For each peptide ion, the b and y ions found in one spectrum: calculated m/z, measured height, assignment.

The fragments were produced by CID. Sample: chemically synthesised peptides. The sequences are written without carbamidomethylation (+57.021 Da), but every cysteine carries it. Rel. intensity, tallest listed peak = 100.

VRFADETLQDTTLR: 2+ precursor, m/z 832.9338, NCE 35
256.177	3	b2
288.203	1	y2
389.251	2	y3
403.245	2	b3
410.203	1	b7++
466.745	1	b8++
474.261	5	y8++
474.282	5	b4
490.298	67	y4
530.775	1	b9++
588.288	3	b10++
589.309	100	b5
596.296	1	y10++
605.325	6	y5
638.812	1	b11++
689.336	1	b12++
705.349	1	y12++
718.352	13	b6
733.384	7	y6
745.878	1	b13++
783.400	3	y13++
819.400	3	b7
846.468	6	y7
932.484	7	b8
947.516	21	y8
1060.542	10	b9
1076.558	90	y9
1175.569	77	b10
1191.585	9	y10
1262.622	6	y11
1276.617	3	b11
1377.664	2	b12
1409.691	14	y12
1490.749	7	b13

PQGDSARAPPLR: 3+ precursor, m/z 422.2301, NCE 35
175.119	6	y1
193.132	1	y3++
226.119	16	b2
241.658	2	y4++
277.176	1	y5++
283.140	1	b3
288.203	1	y2
355.227	1	y6++
356.672	4	b7++
385.256	2	y3
390.746	1	y7++
392.191	2	b8++
398.167	13	b4
434.262	52	y8++
440.717	2	b9++
482.309	5	y4
485.199	1	b5
489.244	2	b10++
491.775	3	y9++
520.286	89	y10++
545.786	6	b11++
553.346	4	y5
556.236	1	b6
584.315	100	y11++
709.447	1	y6
712.337	1	b7
780.484	1	y7
783.374	1	b8
867.516	1	y8
977.480	1	b10

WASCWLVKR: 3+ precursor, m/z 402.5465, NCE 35
152.111	1	y2++
175.119	24	y1
201.645	10	y3++
258.124	18	b2
258.187	18	y4++
303.214	7	y2
345.156	10	b3
351.227	11	y5++
402.282	3	y3
431.242	9	y6++
474.758	52	y7++
505.186	7	b4
510.276	66	y8++
516.260	100	b8++
691.266	5	b5
701.446	1	y5
804.350	1	b6
861.476	1	y6
948.508	1	y7
1019.545	1	y8

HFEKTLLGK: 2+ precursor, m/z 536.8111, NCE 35
204.134	22	y2
266.179	3	y5++
271.640	1	b4++
285.135	67	b2
317.218	16	y3
322.164	4	b5++
330.226	2	y6++
378.706	3	b6++
394.747	6	y7++
414.177	20	b3
430.302	13	y4
435.248	10	b7++
468.282	39	y8++
531.350	18	y5
542.272	4	b4
643.320	5	b5
659.445	26	y6
756.404	13	b6
788.488	100	y7
869.488	53	b7
926.509	28	b8
935.556	67	y8

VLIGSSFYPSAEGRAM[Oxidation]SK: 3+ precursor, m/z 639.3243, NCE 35
213.160	6	b2
234.145	1	y2
326.244	2	b3
333.174	1	y6++
381.180	1	y3
383.265	1	b4
433.213	1	y8++
452.217	1	y4
470.297	1	b5
476.729	1	y9++
525.256	2	y10++
557.329	1	b6
606.788	8	y11++
608.318	1	y5
665.340	1	y6
680.322	7	y12++
704.398	1	b7
723.838	8	y13++
732.878	1	b14++
767.354	12	y14++
794.383	1	y7
795.865	52	y15++
852.406	100	y16++
865.420	1	y8
867.461	1	b8
885.430	1	b17++
908.949	3	y17++
964.514	1	b9
1049.504	1	y10
1051.546	1	b10
1359.636	1	y12

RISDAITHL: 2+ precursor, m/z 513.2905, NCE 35
242.150	1	y4++
269.161	32	y2
270.192	4	b2
328.690	1	b6++
335.182	1	y6++
357.224	1	b3
370.208	23	y3
379.214	3	b7++
435.240	1	y8++
447.743	100	b8++
472.251	40	b4
483.293	3	y4
543.289	5	b5
554.330	28	y5
656.373	40	b6
669.357	1	y6
756.389	1	y7
757.420	78	b7
869.473	2	y8
894.479	3	b8

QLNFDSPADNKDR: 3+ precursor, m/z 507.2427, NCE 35
175.119	5	y1
209.624	1	y3++
242.150	2	b2
266.646	10	y4++
290.146	2	y2
324.159	3	y5++
356.193	1	b3
359.678	3	y6++
408.204	38	y7++
418.241	2	y3
451.720	100	y8++
503.261	1	b4
509.233	2	y9++
532.284	4	y4
582.768	18	y10++
615.791	1	b11++
618.288	2	b5
639.789	30	y11++
647.311	7	y5
673.305	3	b12++
696.331	2	y12++
705.320	1	b6
718.348	4	y6
802.373	1	b7
815.401	3	y7
873.410	1	b8
902.433	1	y8
988.437	1	b9
1017.460	1	y9
1102.480	1	b10

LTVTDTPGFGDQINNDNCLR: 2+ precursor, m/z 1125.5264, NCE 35
314.207	1	b3
415.255	2	b4
448.234	4	y3
530.282	3	b5
562.277	15	y4
631.283	11	y10++
631.330	11	b6
677.304	10	y5
728.383	1	b7
733.328	2	y12++
761.839	2	y13++
785.404	2	b8
791.346	16	y6
810.365	77	y14++
905.389	46	y7
918.402	5	y16++
932.472	12	b9
968.926	22	y17++
989.494	3	b10
1018.461	31	y18++
1018.473	31	y8
1068.984	2	y19++
1104.521	9	b11
1146.532	21	y9
1232.579	4	b12
1261.559	12	y10
1318.580	49	y11
1345.663	12	b13
1459.706	5	b14
1465.649	9	y12
1522.670	12	y13
1573.749	4	b15
1619.723	100	y14
1688.776	4	b16
1720.771	13	y15
1802.819	2	b17
1835.798	5	y16
1936.845	2	y17
1962.850	1	b18

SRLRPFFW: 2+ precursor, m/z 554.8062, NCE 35
205.097	66	y1
244.140	24	b2
257.166	5	b4++
305.693	14	b5++
352.166	75	y2
357.224	18	b3
379.227	28	b6++
433.240	1	y6++
452.761	100	b7++
499.234	9	y3
511.290	21	y7++
513.326	71	b4
596.287	57	y4
610.378	2	b5
752.388	22	y5
757.447	9	b6
865.472	68	y6
904.515	34	b7
1021.573	1	y7

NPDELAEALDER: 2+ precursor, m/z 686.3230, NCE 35
212.103	3	b2
304.162	38	y2
327.130	3	b3
366.680	1	y6++
402.198	1	y7++
419.188	36	y3
456.173	22	b4
458.740	1	y8++
523.262	1	y9++
532.273	31	y4
569.257	30	b5
603.310	57	y5
629.302	56	y11++
640.294	27	b6
732.352	68	y6
769.336	22	b7
803.389	100	y7
840.373	21	b8
916.473	48	y8
953.457	23	b9
1045.516	41	y9
1068.484	14	b10
1160.543	12	y10
1197.527	3	b11
1257.596	1	y11

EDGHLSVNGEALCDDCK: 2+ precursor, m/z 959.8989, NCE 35
302.098	1	b3
307.143	24	y2
422.170	11	y3
439.157	11	b4
455.207	3	b9++
505.700	3	y8++
534.210	20	y9++
537.197	13	y4
552.241	32	b5
555.247	6	b11++
591.232	1	y10++
639.273	13	b6
684.282	7	y12++
697.228	47	y5
738.342	13	b7
749.317	1	b14++
806.831	3	b15++
809.353	13	y14++
810.312	25	y6
837.864	71	y15++
852.385	21	b8
881.349	42	y7
886.846	13	b16++
895.378	43	y16++
909.406	8	b9
1010.392	8	y8
1038.449	16	b10
1067.413	33	y9
1109.486	10	b11
1181.456	71	y10
1222.570	25	b12
1280.525	28	y11
1367.557	100	y12
1382.600	9	b13
1480.641	31	y13
1497.627	13	b14
1612.654	25	b15
1617.700	5	y14
1772.685	3	b16

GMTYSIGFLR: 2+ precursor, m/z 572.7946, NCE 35
175.119	3	y1
189.069	3	b2
288.203	7	y2
290.117	8	b3
303.192	1	y5++
428.240	1	y7++
435.271	23	y3
453.180	4	b4
478.764	33	y8++
492.293	100	y4
540.212	13	b5
544.284	4	y9++
605.377	33	y5
653.296	32	b6
692.409	40	y6
710.318	4	b7
855.472	20	y7
857.386	4	b8
956.520	19	y8
970.470	5	b9

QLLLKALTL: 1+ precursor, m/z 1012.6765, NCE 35
355.234	16	b3
468.318	21	b4
545.366	18	y5
596.413	13	b5
658.450	15	y6
667.450	39	b6
771.534	10	y7
780.534	84	b7
881.582	100	b8
884.618	1	y8

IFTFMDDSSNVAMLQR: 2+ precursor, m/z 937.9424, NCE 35
303.178	4	y2
362.207	11	b3
416.262	16	y3
503.261	1	y9++
509.276	6	b4
547.302	28	y4
618.288	39	y11++
618.339	39	y5
640.316	12	b5
683.808	15	y12++
717.408	9	y6
755.343	8	b6
757.342	20	y13++
807.866	80	y14++
831.451	10	y7
870.370	15	b7
881.400	9	y15++
918.483	13	y8
957.402	4	b8
1005.515	11	y9
1044.434	3	b9
1120.542	11	y10
1158.477	8	b10
1235.568	100	y11
1257.546	38	b11
1328.583	29	b12
1366.609	50	y12
1459.623	35	b13
1513.677	23	y13
1572.707	16	b14
1614.725	13	y14
1700.766	16	b15